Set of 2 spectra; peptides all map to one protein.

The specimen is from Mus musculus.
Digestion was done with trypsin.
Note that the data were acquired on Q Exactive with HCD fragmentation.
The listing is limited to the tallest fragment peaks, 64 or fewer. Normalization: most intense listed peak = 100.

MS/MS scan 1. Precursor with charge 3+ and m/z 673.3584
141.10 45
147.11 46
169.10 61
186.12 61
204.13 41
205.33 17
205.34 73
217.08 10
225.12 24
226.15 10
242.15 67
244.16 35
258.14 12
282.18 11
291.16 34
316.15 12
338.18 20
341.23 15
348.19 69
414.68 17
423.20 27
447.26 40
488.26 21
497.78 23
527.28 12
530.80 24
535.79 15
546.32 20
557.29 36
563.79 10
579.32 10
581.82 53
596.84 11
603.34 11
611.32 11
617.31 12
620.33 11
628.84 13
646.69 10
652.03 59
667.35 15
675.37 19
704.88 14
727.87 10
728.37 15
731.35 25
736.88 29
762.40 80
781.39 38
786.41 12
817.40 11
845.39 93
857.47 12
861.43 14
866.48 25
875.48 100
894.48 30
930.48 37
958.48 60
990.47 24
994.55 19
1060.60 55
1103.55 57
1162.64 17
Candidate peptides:
1) RLAM(+15.99)ENNIK(+57.02)LSEVVGSGK [90%]
Assigned peaks:
147.11	y1
204.13	y2
291.16	y3
348.19	y4
447.26	y5
546.32	y6
675.37	y7
762.40	y8
875.48	y9
1060.60	y10
530.80	y10 2+
341.23	b3
488.26	b4
617.31	b5
731.35	b6
845.39	b7
423.20	b7 2+
958.48	b8
628.84	b10 2+
736.88	b12 2+
786.41	b13 2+
186.12	y2-H2O
857.47	y9-H2O
667.35	b6-CH4SO
781.39	b7-CH4SO
414.68	b7-NH3 2+
894.48	b8-CH4SO
563.79	b9-NH3 2+
620.33	b10-NH3 2+
727.87	b12-H2O 2+
817.40	a7
930.48	a8
652.03	precursor-CH4SO 3+
217.08	internal SE
316.15	internal SEV
728.37	b12-H2O 2+ 13C

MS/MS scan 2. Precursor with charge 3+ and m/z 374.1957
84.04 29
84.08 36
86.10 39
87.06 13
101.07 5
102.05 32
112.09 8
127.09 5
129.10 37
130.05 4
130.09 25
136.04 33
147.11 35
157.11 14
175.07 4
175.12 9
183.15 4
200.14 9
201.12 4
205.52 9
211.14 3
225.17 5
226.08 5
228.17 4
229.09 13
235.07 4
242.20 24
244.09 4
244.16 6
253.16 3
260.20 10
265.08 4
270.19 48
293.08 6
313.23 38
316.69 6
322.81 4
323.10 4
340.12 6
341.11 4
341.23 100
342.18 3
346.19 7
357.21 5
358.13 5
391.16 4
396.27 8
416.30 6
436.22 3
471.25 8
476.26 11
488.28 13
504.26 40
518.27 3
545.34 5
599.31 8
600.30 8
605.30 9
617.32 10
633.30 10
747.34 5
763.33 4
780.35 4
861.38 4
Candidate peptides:
1) RLAM(+31.99)ENNIK [90%]
Assigned peaks:
147.11	y1
260.20	y2
488.28	y4
617.32	y5
780.35	y6
270.19	b2
341.23	b3
504.26	b4
633.30	b5
747.34	b6
861.38	b7
129.10	y1-H2O
130.09	y1-NH3
357.21	y3-NH3
471.25	y4-NH3
599.31	y5-H2O
600.30	y5-NH3
763.33	y6-NH3
253.16	b2-NH3
127.09	b2-NH3 2+
242.20	a2
313.23	a3
476.26	a4
605.30	a5
226.08	internal EN-H2O
229.09	internal NN
235.07	internal AM(+31.99)
244.09	internal EN
265.08	internal M(+31.99)E-CO
293.08	internal M(+31.99)E
340.12	internal ENN-H2O
342.18	internal NNI
358.13	internal ENN
84.04	E-H2O immonium
84.08	K-NH3 immonium
86.10	L/I immonium
87.06	N immonium
102.05	E immonium
112.09	R-NH3 immonium

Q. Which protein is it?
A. Lipoamide acyltransferase component of branched-chain alpha-keto acid dehydrogenase complex, mitochondrial (Dbt, P53395).

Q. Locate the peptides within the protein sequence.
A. RLAMENNIK (179-187), RLAMENNIKLSEVVGSGK (179-196).

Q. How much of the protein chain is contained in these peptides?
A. Coverage by residue: 18 of 482 (4%).